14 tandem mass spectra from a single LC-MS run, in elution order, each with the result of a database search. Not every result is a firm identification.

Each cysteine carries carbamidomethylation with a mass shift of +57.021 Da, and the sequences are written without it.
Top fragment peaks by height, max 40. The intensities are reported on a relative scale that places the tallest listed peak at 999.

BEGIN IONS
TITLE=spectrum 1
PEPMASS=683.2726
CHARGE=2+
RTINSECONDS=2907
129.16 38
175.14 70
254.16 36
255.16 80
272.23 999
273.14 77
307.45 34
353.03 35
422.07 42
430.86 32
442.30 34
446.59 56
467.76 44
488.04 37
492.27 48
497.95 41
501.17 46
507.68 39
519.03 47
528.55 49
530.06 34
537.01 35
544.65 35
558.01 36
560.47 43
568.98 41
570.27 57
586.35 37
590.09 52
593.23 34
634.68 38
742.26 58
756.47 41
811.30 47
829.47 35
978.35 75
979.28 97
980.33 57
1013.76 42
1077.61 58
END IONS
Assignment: QGS[Phospho]PSSSMHDPR
How sure: 60%
Other candidates: QGSPS[Phospho]SSMHDPR (confidence 30%); QGSPSS[Phospho]SMHDPR (confidence 5%)
Localization is not certain.
Taxon: Saccharomyces cerevisiae
Peak assignments, taking the likeliest candidate: y1 at 175.14, y2-H2O at 254.16, y2 at 272.23, b3 at 353.03, a4 at 422.07, b5-H2O at 519.03, b5 at 537.01, y11-H3PO4++ at 570.27, y6 at 742.26, y7-H2O at 811.30, y7 at 829.47, b9 at 979.28, b9 M+1 at 980.33

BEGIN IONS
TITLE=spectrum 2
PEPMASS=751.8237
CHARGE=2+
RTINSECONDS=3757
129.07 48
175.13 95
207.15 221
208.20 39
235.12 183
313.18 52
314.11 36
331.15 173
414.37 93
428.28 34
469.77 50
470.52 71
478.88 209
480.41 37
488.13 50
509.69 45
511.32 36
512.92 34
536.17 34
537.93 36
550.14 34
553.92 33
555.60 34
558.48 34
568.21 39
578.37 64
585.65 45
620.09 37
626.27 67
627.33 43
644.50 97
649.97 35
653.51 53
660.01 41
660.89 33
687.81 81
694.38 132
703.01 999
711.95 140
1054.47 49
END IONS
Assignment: SFVDENS[Phospho]PTDRR
How sure: 95%
Mass error: +8.6 ppm; Explained intensity: 63%; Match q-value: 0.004; Taxon: Saccharomyces cerevisiae; Order not fixed by the main ion series: S1-F2, V3-D4, N6-S7, P8-D10
Peak assignments: y1 at 175.13, a2 at 207.15, b2 at 235.12, y2-H2O at 313.18, y2 at 331.15, y7-H3PO4++ at 414.37, y3-H2O at 428.28, y8-H3PO4++ at 478.88, a5 at 550.14, b5 at 578.37, y5 at 644.50, prec-H3PO4++ at 703.01, y8 at 1054.47

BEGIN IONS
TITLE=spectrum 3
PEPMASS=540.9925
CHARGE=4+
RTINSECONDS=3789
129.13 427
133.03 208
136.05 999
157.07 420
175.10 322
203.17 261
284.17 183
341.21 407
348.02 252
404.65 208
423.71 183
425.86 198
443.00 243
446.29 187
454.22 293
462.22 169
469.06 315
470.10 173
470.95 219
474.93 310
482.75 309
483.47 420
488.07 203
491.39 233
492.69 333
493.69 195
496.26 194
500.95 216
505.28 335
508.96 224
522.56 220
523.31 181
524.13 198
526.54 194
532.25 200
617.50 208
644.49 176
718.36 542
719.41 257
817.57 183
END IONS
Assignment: SDSKT[Phospho]PNSGTCEVTYIGHK
How sure: 40%
Other candidates: SDSKTPNS[Phospho]GTCEVTYIGHK (confidence 20%); SDSKTPNSGT[Phospho]CEVTYIGHK (confidence 15%); SDS[Phospho]KTPNSGTCEVTYIGHK (confidence 10%)
Localization is not certain.
Taxon: Saccharomyces cerevisiae
Peak assignments, taking the likeliest candidate: y1-H2O at 129.13, Y immonium at 136.05, a2 at 175.10, b2 at 203.17, y2 at 284.17, y3 at 341.21, y4 at 454.22, y5 at 617.50, y6 at 718.36, y6 M+1 at 719.41, y7 at 817.57

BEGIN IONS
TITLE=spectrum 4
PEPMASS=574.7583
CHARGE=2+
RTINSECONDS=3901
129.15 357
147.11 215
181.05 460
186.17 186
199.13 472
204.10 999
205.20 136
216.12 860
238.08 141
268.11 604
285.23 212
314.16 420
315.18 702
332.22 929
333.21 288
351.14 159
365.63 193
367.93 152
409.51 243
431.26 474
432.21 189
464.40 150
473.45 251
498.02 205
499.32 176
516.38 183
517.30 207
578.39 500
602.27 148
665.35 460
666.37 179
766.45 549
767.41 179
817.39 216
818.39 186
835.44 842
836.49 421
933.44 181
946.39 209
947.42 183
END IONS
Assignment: SQS[Phospho]TSFVQGK
How sure: 98%
Mass error: +9.6 ppm; Explained intensity: 69%; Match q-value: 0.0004; Taxon: Saccharomyces cerevisiae; Order not fixed by the main ion series: S1-Q2
Peak assignments: y1-H2O at 129.15, y1 at 147.11, y2-H2O at 186.17, b2-NH3 at 199.13, y2 at 204.10, b2 at 216.12, b3-H3PO4 at 285.23, y3-H2O at 314.16, y3-NH3 at 315.18, y3 at 332.22, y4 at 431.26, y4 M+1 at 432.21, y5 at 578.39, y6 at 665.35, y6 M+1 at 666.37, y7 at 766.45, y7 M+1 at 767.41, b7 at 817.39, y8-H3PO4 at 835.44, y8-H3PO4 M+1 at 836.49, y8 at 933.44

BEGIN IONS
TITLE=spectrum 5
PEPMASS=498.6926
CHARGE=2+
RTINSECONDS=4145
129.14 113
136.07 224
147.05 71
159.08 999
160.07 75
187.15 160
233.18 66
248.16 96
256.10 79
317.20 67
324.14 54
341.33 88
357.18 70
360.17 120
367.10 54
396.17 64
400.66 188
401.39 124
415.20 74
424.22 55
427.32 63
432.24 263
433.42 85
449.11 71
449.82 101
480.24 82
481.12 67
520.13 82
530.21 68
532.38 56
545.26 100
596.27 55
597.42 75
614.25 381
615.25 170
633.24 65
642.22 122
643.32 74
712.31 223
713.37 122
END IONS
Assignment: SVS[Phospho]IDS[Phospho]TK
How sure: 80%
Other candidates: SVS[Phospho]IDST[Phospho]K (confidence 15%)
Localization is not certain.
Taxon: Saccharomyces cerevisiae
Peak assignments, taking the likeliest candidate: y1-H2O at 129.14, y1 at 147.05, a2 at 159.08, b2 at 187.15, y2 at 248.16, b3-H3PO4 at 256.10, y3-H3PO4 at 317.20, y3 at 415.20, y4-H3PO4 at 432.24, y4-H3PO4 M+1 at 433.42, b4-H2O at 449.11, prec-H3PO4++ at 449.82, y4 at 530.21, y5-H3PO4 at 545.26, y6-H3PO4 at 712.31, y6-H3PO4 M+1 at 713.37

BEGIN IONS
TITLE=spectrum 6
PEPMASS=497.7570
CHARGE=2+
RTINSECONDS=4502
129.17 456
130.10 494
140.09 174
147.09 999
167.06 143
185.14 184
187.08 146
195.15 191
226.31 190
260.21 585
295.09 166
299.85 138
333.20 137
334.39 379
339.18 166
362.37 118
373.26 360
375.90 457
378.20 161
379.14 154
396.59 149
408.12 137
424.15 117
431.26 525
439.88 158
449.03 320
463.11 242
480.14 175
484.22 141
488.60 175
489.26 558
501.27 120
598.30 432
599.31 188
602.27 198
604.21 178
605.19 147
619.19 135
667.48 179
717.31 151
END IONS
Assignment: QTS[Phospho]PQLLK
How sure: 55%
Other candidates: QT[Phospho]SPQLLK (confidence 40%)
Localization is not certain.
Taxon: Saccharomyces cerevisiae
Peak assignments, taking the likeliest candidate: y1-H2O at 129.17, y1 at 147.09, y2 at 260.21, y5++ at 299.85, y6-H3PO4++ at 334.39, y3 at 373.26, prec-H3PO4++ at 449.03, prec-H2O++ at 488.60, y4 at 501.27, y5 at 598.30, y5 M+1 at 599.31, b5-H2O at 604.21, y6-H3PO4 at 667.48, b6-H2O at 717.31

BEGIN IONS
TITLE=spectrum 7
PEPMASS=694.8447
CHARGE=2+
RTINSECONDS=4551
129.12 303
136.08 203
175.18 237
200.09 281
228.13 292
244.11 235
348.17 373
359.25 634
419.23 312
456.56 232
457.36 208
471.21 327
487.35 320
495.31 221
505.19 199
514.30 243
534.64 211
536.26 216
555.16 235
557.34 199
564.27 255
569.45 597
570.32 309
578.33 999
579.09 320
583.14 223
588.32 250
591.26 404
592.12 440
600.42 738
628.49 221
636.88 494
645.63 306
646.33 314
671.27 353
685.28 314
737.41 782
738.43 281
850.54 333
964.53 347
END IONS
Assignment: S[Phospho]SAVNLHLQPSR
How sure: 60%
Other candidates: SS[Phospho]AVNLHLQPSR (confidence 40%)
Localization is not certain.
Taxon: Saccharomyces cerevisiae
Peak assignments, taking the likeliest candidate: y1 at 175.18, b3-H3PO4 at 228.13, y2-H2O at 244.11, y3 at 359.25, y4 at 487.35, b10++ at 564.27, y5 at 600.42, prec-H3PO4++ at 646.33, y6 at 737.41, y6 M+1 at 738.43, y7 at 850.54, y8 at 964.53

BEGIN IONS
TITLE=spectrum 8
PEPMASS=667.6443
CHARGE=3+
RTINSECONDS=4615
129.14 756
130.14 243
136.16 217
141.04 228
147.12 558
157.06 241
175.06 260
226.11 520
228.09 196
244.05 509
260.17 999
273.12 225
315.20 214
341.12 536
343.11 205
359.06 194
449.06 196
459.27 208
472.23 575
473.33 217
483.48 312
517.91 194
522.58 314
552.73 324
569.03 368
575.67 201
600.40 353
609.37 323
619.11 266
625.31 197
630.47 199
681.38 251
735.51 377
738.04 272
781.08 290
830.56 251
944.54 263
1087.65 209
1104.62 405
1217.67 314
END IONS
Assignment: SSS[Phospho]VSNAALCNTEKPDLK
How sure: 55%
Other candidates: SS[Phospho]SVSNAALCNTEKPDLK (confidence 20%); SSSVS[Phospho]NAALCNTEKPDLK (confidence 15%); S[Phospho]SSVSNAALCNTEKPDLK (confidence 10%)
Localization is not certain.
Taxon: Saccharomyces cerevisiae
Peak assignments, taking the likeliest candidate: y1-H2O at 129.14, y1 at 147.12, b2-H2O at 157.06, b2 at 175.06, b3-H3PO4 at 244.05, y2 at 260.17, b4-H3PO4 at 343.11, b9++ at 449.06, y4 at 472.23, y4 M+1 at 473.33, y9++ at 552.73, y5 at 600.40, y10++ at 609.37, b6-NH3 at 625.31, y14++ at 781.08, y7 or y15++ at 830.56, y8 at 944.54, y9 at 1104.62, y10 at 1217.67

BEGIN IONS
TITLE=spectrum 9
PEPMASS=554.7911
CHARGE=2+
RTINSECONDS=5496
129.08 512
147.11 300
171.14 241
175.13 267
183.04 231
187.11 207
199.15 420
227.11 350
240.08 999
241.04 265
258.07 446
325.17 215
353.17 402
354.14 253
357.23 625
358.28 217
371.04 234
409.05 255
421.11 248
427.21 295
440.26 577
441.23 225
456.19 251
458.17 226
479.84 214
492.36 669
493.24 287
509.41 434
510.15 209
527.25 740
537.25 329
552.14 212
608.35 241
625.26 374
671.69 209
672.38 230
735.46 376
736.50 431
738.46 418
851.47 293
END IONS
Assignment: EQLIST[Phospho]PIK
How sure: 70%
Other candidates: EQLIS[Phospho]TPIK (confidence 30%)
Localization is not certain.
Taxon: Saccharomyces cerevisiae
Peak assignments, taking the likeliest candidate: y1-H2O at 129.08, y1 at 147.11, b2-H2O at 240.08, b2 at 258.07, b3-H2O at 353.17, y3 at 357.23, y3 M+1 at 358.28, b3 at 371.04, y4-H3PO4 at 440.26, y4-H3PO4 M+1 at 441.23, y5-H3PO4 at 527.25, y5-NH3 at 608.35, y5 at 625.26, y6 at 738.46, y7 at 851.47

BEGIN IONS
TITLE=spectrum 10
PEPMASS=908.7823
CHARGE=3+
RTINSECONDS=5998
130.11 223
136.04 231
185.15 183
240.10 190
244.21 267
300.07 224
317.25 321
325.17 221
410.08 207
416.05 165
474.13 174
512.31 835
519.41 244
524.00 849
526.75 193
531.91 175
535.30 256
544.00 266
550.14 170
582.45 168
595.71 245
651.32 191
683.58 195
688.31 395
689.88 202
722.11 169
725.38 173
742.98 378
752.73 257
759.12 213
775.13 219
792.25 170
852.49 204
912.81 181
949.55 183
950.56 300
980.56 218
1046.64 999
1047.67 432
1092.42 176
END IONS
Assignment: SNDVQTIGNTSNTDSGSPPLNLPNGPK
How sure: 90%
Mass error: +9.3 ppm; Explained intensity: 43%; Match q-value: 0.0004; Taxon: Saccharomyces cerevisiae; Order not fixed by the main ion series: S1-D3, V4-S17, L20-L22, P23-G25, P26-K27
Peak assignments: y1-NH3 at 130.11, b2-NH3 at 185.15, y2 at 244.21, b3-NH3 at 300.07, b3 at 317.25, y5 at 512.31, y10++ at 524.00, y8 at 852.49, y9 at 949.55, y10 at 1046.64, y10 M+1 at 1047.67

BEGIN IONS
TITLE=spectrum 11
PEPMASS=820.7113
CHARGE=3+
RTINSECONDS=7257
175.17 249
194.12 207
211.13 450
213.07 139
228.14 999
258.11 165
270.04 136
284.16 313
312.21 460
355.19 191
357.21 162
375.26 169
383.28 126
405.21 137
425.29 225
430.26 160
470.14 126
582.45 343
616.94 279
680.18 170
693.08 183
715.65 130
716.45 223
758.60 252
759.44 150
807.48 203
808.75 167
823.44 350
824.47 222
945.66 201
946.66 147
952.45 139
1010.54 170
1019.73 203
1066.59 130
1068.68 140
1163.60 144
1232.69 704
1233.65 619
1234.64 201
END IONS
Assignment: VQFSTSVLS[Phospho]TPS[Phospho]NEGNNLIHR
How sure: 20%
Other candidates: VQFSTSVLST[Phospho]PS[Phospho]NEGNNLIHR (confidence 20%); VQFSTSVLS[Phospho]T[Phospho]PSNEGNNLIHR (confidence 15%); VQFSTS[Phospho]VLSTPS[Phospho]NEGNNLIHR (confidence 10%)
Localization is not certain.
Peak assignments, taking the likeliest candidate: y1 at 175.17, b2-NH3 at 211.13, y3++ at 213.07, b2 at 228.14, y2 at 312.21, b3-H2O at 357.21, b3 at 375.26, y3 at 425.29, y11-H3PO4++ at 616.94, y12++ at 716.45, y14-H3PO4++ at 807.48, y7 at 823.44, y7 M+1 at 824.47, y8 at 952.45, y9 at 1066.59, y11-H3PO4 at 1232.69

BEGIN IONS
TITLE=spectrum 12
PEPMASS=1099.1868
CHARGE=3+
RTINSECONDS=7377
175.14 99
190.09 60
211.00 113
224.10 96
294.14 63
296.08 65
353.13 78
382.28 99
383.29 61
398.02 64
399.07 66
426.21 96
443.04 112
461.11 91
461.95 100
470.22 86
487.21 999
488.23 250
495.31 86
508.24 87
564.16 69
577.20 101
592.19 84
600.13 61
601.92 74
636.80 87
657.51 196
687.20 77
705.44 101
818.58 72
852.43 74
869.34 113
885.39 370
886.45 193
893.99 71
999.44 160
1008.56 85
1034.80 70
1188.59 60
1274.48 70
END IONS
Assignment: GAS[Phospho]PSPIIISGSSSTSPSGPSSSSTNPMGIPTNR
How sure: 55%
Other candidates: GASPS[Phospho]PIIISGSSSTSPSGPSSSSTNPMGIPTNR (confidence 20%); GASPSPIIISGSSSTS[Phospho]PSGPSSSSTNPMGIPTNR (confidence 5%)
Localization is not certain.
Peak assignments, taking the likeliest candidate: y1 at 175.14, b3 at 296.08, b8-H3PO4++ at 353.13, b5-H3PO4 at 382.28, y4-NH3 at 470.22, y4 at 487.21, y4 M+1 at 488.23, b6 at 577.20, b7-H3PO4 at 592.19, y6 at 657.51, b8-H3PO4 at 705.44, b9-H3PO4 at 818.58, y8 at 885.39, y8 M+1 at 886.45, y18++ at 893.99, y9 at 999.44, y12 at 1274.48

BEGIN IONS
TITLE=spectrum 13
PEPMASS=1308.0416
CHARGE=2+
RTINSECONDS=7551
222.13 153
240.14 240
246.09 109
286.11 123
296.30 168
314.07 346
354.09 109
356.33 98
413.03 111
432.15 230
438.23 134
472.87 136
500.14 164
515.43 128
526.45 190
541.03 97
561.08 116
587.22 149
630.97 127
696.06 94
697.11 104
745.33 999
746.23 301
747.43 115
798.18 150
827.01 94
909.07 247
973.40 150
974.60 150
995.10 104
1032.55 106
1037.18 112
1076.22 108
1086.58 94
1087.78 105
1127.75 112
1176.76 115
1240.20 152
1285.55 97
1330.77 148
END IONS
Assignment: QKES[Phospho]EDEDEDDEIIDPSEWVK
How sure: 90%
Mass error: +7.8 ppm; Explained intensity: 34%; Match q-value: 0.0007; Taxon: Saccharomyces cerevisiae; Order not fixed by the main ion series: Q1-E12, I14-D15, P16-S17, V20-K21
Peak assignments: b2-NH3 at 240.14, y2 at 246.09, y3 at 432.15, y4 at 561.08, y6 at 745.33, y6 M+1 at 746.23, y8 at 973.40, y9 at 1086.58

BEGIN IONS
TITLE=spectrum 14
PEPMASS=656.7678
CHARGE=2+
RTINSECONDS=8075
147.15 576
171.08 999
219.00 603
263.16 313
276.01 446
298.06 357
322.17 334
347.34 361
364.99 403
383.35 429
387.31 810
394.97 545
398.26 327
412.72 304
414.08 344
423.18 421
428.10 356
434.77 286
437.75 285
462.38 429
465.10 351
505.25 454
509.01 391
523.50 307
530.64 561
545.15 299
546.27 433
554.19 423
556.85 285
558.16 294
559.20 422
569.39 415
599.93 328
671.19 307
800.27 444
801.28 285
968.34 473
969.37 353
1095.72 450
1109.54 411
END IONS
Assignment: DMS[Phospho]VETFFEK
How sure: 99%
Mass error: +8.9 ppm; Explained intensity: 26%; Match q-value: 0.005; Taxon: Saccharomyces cerevisiae; Order not fixed by the main ion series: D1-S3, T6-F7
Peak assignments: y1 at 147.15, a2 at 219.00, y2 at 276.01, b3 at 414.08, y3 at 423.18, y5 at 671.19, y6 at 800.27, y6 M+1 at 801.28, y8-H3PO4 at 968.34, y8-H3PO4 M+1 at 969.37

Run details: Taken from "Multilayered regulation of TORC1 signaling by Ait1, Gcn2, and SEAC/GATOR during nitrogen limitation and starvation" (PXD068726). This one is from Saccharomyces cerevisiae. Peptides were generated by digestion with trypsin. Analysis was carried out on Orbitrap Fusion Lumos. Fragment masses are of low resolution, good to about 0.5 m/z.